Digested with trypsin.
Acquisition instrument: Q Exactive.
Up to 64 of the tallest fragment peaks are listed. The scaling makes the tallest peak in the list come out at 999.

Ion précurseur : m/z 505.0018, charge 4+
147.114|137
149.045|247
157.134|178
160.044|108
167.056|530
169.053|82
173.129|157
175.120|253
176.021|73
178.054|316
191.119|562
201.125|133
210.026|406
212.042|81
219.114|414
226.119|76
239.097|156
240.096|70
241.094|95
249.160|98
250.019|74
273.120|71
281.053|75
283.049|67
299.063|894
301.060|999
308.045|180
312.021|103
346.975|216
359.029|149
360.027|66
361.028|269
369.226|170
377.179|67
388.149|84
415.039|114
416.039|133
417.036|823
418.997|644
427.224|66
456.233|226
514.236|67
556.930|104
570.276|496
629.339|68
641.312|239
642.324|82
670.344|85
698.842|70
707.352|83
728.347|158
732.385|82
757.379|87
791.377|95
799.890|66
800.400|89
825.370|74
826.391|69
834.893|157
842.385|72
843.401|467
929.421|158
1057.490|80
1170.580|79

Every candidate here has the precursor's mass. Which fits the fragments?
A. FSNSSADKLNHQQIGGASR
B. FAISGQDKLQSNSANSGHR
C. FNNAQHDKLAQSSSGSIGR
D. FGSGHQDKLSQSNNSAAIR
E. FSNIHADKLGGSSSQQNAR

Choose B, FAISGQDKLQSNSANSGHR. Matched fragment ions of the b and y series: 1 for A, 12 for B, 2 for C, 2 for D and 2 for E.

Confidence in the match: 99%
Peaks accounted for: y1 at 175.12 | a2 at 191.12 | b2 at 219.11 | int SGQ at 273.12 | int SGQD at 388.15 | y4 at 456.23 | y5 at 570.28 | y6 at 641.31 | y13-NH3++ at 698.84 | y13++ at 707.35 | y7 at 728.35 | y15-NH3++ at 791.38 | y15++ at 799.89 | y8-NH3 at 825.37 | y16-NH3++ at 834.89 | y8 at 842.39 | y16++ at 843.40 | y9 at 929.42 | y10 at 1057.49